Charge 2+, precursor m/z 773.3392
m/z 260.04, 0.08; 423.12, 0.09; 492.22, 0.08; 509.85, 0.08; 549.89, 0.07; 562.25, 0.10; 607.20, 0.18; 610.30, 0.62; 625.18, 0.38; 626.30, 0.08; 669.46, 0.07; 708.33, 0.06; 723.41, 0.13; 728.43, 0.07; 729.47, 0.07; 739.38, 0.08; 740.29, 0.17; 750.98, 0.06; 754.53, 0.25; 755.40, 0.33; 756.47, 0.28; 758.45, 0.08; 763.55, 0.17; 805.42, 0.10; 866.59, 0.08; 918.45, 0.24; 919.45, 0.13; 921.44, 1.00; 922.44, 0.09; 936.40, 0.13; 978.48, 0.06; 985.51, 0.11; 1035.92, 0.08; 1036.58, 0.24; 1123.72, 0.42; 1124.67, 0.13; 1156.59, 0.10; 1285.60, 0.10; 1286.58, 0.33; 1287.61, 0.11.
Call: (+57.02)-SDYSDPTIGYENK
Certainty: 0.55
Alternative assignments: SD(+57.02)YSDPTIGYENK (confidence 0.15); something else (confidence 0.30)
Observed mass: 1544.664 Da
Fragment annotation for the leading candidate: 260.04 [b2]; 423.12 [b3]; 492.22 [b4-H2O]; 509.85 [y9-H2O 2+]; 562.25 [y10 2+]; 607.20 [b5-H2O]; 610.30 [y5]; 625.18 [b5]; 626.30 [b5 13C]; 723.41 [y6]; 805.42 [b7-H2O]; 918.45 [b8-H2O]; 919.45 [b8-H2O 13C]; 921.44 [y8]; 922.44 [y8 13C]; 936.40 [b8]; 1036.58 [y9]; 1123.72 [y10]; 1124.67 [y10 13C]; 1156.59 [b10]; 1285.60 [b11]; 1286.58 [y11]; 1287.61 [y11 13C]

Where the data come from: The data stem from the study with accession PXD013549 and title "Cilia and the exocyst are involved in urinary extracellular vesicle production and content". The sample analysed here came from Canis lupus familiaris. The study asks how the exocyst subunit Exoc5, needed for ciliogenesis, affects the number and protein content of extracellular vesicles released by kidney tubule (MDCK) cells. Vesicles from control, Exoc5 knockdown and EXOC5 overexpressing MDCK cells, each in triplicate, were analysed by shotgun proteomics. Sample details: strain: MDCK; material: extracellular vesicles from conditioned medium; medium: MEM with 5% exosome-depleted FBS; extract: ultracentrifugation pellet, tryptic digest. The peptides come from proteins digested with trypsin. Instrument used: LTQ Orbitrap Elite. Low-resolution MS/MS; allow 0.5 m/z on fragment masses.